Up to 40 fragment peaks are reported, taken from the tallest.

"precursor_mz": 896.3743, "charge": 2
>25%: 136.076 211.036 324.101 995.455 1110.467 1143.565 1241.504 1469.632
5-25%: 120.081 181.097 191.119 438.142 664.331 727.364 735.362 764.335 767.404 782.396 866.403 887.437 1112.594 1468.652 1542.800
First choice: YC(cam)NLMDEMAASTETR [99%]
Precursor error: +3.7 ppm | Bond coverage: 8 of 14 | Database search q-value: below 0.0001 | From protein: Chromosome partition protein Smc (smc, Q57EM4) | Residues: 1093-1107 | Neutral mass: 1790.734 Da | Residues the ladder does not order: Y1-C2, A10-R15
Fragment matches:
imm. Y	136.08
b2	324.10
b3	438.14
y6	664.33
y7	735.36
y8	866.40
y9	995.46
y10	1110.47
y11	1241.50
y13	1468.65

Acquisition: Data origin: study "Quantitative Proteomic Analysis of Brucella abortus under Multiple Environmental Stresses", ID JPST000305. Derived from Brucella abortus. The sample: strain: 104-M; material: cells. Peptides were generated by digestion with trypsin. What were the spectra measured on? Q Exactive.